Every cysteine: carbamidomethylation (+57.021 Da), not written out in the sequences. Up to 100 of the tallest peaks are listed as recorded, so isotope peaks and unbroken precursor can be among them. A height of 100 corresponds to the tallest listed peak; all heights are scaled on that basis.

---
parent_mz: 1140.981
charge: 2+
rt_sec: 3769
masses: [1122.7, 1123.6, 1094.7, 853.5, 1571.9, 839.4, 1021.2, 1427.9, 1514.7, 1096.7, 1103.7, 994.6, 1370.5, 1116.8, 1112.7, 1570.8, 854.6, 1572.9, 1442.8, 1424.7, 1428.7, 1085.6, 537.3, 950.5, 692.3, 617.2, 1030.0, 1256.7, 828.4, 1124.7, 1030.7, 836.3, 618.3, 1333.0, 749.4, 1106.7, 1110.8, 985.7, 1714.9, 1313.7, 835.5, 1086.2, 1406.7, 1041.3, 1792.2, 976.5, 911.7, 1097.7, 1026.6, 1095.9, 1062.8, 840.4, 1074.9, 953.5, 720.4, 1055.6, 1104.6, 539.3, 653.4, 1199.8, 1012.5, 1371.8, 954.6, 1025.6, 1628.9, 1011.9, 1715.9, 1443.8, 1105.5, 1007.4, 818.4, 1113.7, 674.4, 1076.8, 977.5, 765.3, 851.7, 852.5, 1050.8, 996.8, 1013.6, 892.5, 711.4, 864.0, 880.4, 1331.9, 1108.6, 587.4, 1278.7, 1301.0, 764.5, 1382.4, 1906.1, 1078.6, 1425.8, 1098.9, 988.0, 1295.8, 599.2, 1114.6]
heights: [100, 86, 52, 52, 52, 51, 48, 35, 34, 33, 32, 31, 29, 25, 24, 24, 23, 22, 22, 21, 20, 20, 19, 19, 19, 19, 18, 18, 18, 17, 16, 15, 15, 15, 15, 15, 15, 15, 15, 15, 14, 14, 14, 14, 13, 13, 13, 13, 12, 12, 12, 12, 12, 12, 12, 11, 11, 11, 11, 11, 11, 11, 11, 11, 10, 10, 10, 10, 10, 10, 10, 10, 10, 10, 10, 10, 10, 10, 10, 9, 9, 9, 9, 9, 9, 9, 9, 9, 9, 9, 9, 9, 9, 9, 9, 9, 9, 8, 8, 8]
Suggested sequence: GGSSSGGGYGSGGGGSSSVKGSSGEAFG (0.99)
Mods: none
Elemental formula: C90H137N29O41
Bond coverage: 12 of 27
Observed mass: 2279.947 Da
Peak labels: 711.4 y8, 839.4 y9, 1112.7 y12, 1199.8 y13, 1313.7 y15, 1427.9 y17, 1514.7 y18, 1571.9 y19, 1906.1 y23, 953.5 y23^2, 911.7 b12, 1442.8 b19, 1570.8 b20, 1714.9 b22, 994.6 b25^2, 1295.8 y15-18, 692.3 b9-18, 749.4 b10-18, 836.3 b11-18, 950.5 b13-18, 1424.7 b19-18, 1025.6 y11 or b14, 1094.7 y12-18 or b27-18^2, 1103.7 b27^2 or y27-18^2, 1256.7 y14 or b17, 840.4 y9 M+1, 1113.7 y12 M+1, 1425.8 b19-18 M+1, 1428.7 y17 M+1, 1443.8 b19 M+1, 1572.9 y19 M+1, 1715.9 b22 M+1

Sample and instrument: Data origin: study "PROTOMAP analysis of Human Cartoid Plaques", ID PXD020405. The sample was taken from Homo sapiens. The sample: material: carotid atherosclerotic plaque tissue; clinical group: carotid atherosclerosis; method: SDS-PAGE in-gel tryptic digest, label-free LC-MS/MS; fraction: gel band 11. The enzyme used for digestion was trypsin. The fragments were produced by CID. Fragment masses are of low resolution, good to about 0.5 m/z.